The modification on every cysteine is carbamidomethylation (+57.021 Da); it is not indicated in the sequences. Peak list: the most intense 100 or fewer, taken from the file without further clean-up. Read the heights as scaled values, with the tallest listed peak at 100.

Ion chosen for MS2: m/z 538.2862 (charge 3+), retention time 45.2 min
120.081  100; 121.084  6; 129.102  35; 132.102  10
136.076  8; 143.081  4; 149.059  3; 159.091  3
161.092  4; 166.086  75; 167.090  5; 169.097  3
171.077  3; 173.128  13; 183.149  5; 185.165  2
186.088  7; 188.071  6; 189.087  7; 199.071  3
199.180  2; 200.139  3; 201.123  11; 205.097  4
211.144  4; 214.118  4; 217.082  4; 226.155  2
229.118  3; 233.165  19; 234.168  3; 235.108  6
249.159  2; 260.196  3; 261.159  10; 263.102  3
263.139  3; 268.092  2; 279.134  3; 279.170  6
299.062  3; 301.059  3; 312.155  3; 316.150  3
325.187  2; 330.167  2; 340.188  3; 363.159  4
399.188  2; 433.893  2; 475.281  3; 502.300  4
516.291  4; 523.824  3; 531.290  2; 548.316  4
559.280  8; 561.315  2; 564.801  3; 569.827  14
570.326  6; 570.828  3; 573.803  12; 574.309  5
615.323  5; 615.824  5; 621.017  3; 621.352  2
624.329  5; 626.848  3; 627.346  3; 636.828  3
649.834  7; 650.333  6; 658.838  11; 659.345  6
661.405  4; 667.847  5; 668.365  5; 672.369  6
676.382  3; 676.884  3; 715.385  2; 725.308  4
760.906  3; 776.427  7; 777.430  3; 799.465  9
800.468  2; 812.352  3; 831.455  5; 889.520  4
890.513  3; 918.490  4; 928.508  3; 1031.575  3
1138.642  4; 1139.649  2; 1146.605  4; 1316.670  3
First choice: STKGKSLESLDTSLF, 99%
PTMs: none
Chemical formula: C70H117N17O26
Calculated monoisotopic mass: 1611.8356 Da
Share of listed intensity explained: 53%
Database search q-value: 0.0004
Precursor neutral mass: 1611.837 Da
Interpreted peaks:
120.081,imm F
121.084,imm F isotope
161.092,a2
166.086,y1
167.090,y1 isotope
171.077,b2-H2O
173.128,internal SL-CO
189.087,b2
199.071,internal ES-H2O
201.123,internal SL
217.082,internal ES
229.118,internal LD
261.159,y2-H2O
279.170,y2
312.155,internal SLE-H2O
316.150,internal SLD
330.167,internal SLE
502.300,b5
516.291,b10++
564.801,b11-H2O++
573.803,b11++
574.309,b11++ isotope
615.323,b12-H2O++
615.824,b12-H2O++ isotope
624.329,b12++
658.838,b13-H2O++
659.345,b13-H2O++ isotope
667.847,b13++
715.385,b14-H2O++
831.455,b8
918.490,b9
1031.575,b10
1146.605,b11
1316.670,b13-H2O

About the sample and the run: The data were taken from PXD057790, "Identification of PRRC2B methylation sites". Sample organism: Homo sapiens. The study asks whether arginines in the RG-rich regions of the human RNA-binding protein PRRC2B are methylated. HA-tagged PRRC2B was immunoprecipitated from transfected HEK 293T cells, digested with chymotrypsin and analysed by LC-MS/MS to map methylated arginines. Recorded for this sample: strain: HEK 293T; extract: chymotrypsin digest. Proteolytic enzyme: chymotrypsin. Measured on Q Exactive (HCD).